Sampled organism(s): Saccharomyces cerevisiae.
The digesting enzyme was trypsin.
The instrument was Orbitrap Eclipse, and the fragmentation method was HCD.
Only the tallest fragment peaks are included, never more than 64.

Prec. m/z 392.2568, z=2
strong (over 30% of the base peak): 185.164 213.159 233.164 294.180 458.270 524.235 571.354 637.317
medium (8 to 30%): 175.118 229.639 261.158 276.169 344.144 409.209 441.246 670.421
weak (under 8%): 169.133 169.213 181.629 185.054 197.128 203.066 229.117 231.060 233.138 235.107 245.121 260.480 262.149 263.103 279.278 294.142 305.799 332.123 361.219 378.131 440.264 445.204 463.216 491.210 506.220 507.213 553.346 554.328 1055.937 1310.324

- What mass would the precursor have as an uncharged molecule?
  Multiplying (m/z − 1.00728) by 2 gives a neutral mass of 782.499 Da.

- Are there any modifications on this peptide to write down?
  The answer is no.

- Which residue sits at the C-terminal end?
  Arginine (R)

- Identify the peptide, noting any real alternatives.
  - IVLPVSR, 99%

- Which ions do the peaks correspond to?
  169.133 PV-CO internal
175.118 y1
185.164 a2
197.128 PV internal
213.159 b2
229.639 y4++
245.121 y2-NH3
262.149 y2
361.219 y3
440.264 y4-H2O
441.246 y4-NH3
458.270 y4
553.346 y5-H2O
554.328 y5-NH3
571.354 y5
670.421 y6

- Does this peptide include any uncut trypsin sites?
  It has none.

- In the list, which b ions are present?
  b2.